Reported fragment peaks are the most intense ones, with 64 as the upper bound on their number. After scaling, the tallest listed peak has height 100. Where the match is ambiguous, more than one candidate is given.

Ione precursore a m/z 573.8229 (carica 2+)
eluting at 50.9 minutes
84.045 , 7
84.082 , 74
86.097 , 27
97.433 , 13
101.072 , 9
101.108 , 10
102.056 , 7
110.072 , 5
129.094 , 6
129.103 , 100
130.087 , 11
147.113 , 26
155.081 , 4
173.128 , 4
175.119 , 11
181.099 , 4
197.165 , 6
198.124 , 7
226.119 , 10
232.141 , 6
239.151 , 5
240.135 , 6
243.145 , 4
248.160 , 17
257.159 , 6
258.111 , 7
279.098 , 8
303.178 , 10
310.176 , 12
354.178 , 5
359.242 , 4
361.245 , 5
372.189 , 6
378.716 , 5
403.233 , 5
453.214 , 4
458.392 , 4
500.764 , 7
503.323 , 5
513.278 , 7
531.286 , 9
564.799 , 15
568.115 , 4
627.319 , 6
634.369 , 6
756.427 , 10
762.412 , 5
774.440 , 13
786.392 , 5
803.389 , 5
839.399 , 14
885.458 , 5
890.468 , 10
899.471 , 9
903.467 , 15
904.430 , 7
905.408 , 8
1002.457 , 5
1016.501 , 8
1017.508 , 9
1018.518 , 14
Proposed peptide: KQQQMAALTK
Reliability: firm, 99%
Other contenders: none in contention
Calculated mass: 1145.6227 Da
Mass error: +7.5 ppm
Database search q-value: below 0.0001
Source protein: Structural maintenance of chromosomes flexible hinge domain-containing protein 1 (Smchd1, Q6P5D8)
Protein positions: 1620-1629
Order not shown by the fragments: none
Marked peaks: 84.045 (Q-NH3 immonium) | 84.082 (K-NH3 immonium) | 86.097 (L/I immonium) | 101.072 (Q immonium) | 101.108 (a1) | 129.103 (y1-H2O) | 130.087 (y1-NH3) | 147.113 (y1) | 239.151 (b2-H2O) | 240.135 (b2-NH3) | 248.160 (y2) | 257.159 (b2) | 361.245 (y3) | 500.764 (b9 2+) | 503.323 (y5) | 513.278 (b4) | 634.369 (y6) | 762.412 (y7) | 786.392 (b7) | 890.468 (y8) | 899.471 (b8) | 1018.518 (y9)

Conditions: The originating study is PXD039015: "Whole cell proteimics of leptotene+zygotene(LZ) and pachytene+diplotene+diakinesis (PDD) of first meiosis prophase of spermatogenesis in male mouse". Sampled organism(s): Mus musculus. The protease used was trypsin. MS instrument: Q Exactive Plus | fragmentation: HCD.